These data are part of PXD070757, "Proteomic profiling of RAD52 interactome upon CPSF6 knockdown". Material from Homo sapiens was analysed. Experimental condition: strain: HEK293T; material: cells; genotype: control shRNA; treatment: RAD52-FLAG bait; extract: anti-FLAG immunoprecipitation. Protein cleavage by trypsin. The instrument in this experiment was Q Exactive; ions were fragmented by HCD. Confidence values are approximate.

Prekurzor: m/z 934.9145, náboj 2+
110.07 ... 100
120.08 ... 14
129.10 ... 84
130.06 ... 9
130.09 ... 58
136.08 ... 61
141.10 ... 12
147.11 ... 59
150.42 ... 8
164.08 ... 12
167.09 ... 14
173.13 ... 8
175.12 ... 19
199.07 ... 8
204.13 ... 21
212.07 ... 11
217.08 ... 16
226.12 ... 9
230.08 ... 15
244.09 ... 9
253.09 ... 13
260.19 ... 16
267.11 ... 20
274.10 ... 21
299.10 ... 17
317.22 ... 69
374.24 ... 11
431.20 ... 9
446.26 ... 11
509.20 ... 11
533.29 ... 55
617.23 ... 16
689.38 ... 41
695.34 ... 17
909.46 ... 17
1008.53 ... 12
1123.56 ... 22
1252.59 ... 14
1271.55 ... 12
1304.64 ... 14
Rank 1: [+57.0215]-DGSYHEDVGYGVSEGLK 70%
What each peak is: 110.07 (H immonium); 129.10 (y1-H2O); 130.09 (y1-NH3); 136.08 (Y immonium); 147.11 (y1); 199.07 (internal SE-H2O); 212.07 (b2-H2O); 217.08 (internal SE); 230.08 (b2); 260.19 (y2); 267.11 (internal HE); 274.10 (internal SEG); 299.10 (b3-H2O); 317.22 (y3); 446.26 (y4); 509.20 (b9^2+); 533.29 (y5); 617.23 (b5); 689.38 (y7); 695.34 (y13^2+); 909.46 (y9); 1008.53 (y10); 1123.56 (y11); 1252.59 (y12)